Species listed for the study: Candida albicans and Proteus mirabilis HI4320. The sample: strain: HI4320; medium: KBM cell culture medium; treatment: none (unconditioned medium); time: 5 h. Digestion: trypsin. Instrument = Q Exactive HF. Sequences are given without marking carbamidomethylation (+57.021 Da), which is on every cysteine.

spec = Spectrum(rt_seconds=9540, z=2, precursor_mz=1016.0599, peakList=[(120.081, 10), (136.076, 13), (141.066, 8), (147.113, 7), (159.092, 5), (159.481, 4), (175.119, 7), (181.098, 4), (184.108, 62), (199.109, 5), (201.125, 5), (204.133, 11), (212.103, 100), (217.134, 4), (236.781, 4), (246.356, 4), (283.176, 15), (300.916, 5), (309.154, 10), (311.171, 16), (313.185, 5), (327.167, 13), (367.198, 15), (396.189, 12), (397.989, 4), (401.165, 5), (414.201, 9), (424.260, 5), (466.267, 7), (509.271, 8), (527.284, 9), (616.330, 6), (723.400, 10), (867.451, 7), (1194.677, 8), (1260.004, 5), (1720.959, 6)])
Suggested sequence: (+26.02)-NAVPTQSILTITSNVVYGK
ID confidence: probable
Mods: an acetaldehyde adduct on the N-terminus | Monoisotopic mass: 2030.1048 Da | Share of listed intensity explained: 79% | Bond coverage: 10 of 18 | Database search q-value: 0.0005 | Protein match: Formate acetyltransferase (pflB, B4EV98) | Location: 597-615 | Measured neutral mass: 2030.105 Da | Residues whose order the peaks leave open: P4-T5, Q6-I8, L9-I11, T12-V15
Peak labels: 147.113 -> y1; 204.133 -> y2; 367.198 -> y3; 466.267 -> y4; 867.451 -> y8; 1194.677 -> y11; 1720.959 -> y16; 141.066 -> b1; 212.103 -> b2; 311.171 -> b3; 509.271 -> b5; 184.108 -> a2; 283.176 -> a3; 181.098 -> int. PT-H2O; 199.109 -> int. PT; 201.125 -> int. SI; 309.154 -> int. PTQ-H2O; 313.185 -> int. NVV; 327.167 -> int. PTQ; 414.201 -> int. PTQS; 527.284 -> int. PTQSI; 136.076 -> Imm-Y